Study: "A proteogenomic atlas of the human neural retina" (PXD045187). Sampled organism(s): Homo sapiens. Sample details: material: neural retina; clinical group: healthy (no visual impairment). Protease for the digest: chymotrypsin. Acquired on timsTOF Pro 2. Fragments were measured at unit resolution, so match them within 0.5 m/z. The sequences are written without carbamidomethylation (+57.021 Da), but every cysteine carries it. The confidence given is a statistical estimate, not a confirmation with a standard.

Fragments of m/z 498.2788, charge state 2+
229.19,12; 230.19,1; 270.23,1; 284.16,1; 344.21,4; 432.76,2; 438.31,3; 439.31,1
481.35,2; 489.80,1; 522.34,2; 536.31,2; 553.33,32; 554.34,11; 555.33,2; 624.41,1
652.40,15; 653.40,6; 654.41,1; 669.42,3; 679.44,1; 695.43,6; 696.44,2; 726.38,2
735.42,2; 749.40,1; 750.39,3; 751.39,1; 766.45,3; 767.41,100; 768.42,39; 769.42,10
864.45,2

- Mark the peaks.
  229.19 y2 +PL, 344.21 y3 +D, 438.31 b4, 553.33 b5 +D, 652.40 b6 +V, 767.41 b7 +D, 864.45 b8 +P, 536.31 b5-NH3, 750.39 b7-NH3, 554.34 b5 13C, 653.40 b6 13C, 751.39 b7-NH3 13C, 768.42 b7 13C

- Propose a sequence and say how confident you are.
  RIPADVDPL (99%)

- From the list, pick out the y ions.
  y2 and y3.

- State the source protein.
  Alpha-crystallin B chain (CRYAB, P02511), residues 123 to 131.

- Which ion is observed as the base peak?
  The peak at m/z 767.41 is assigned to b7, which represents the first 7 residues (RIPADVD), charge 1+.

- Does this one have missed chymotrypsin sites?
  Zero.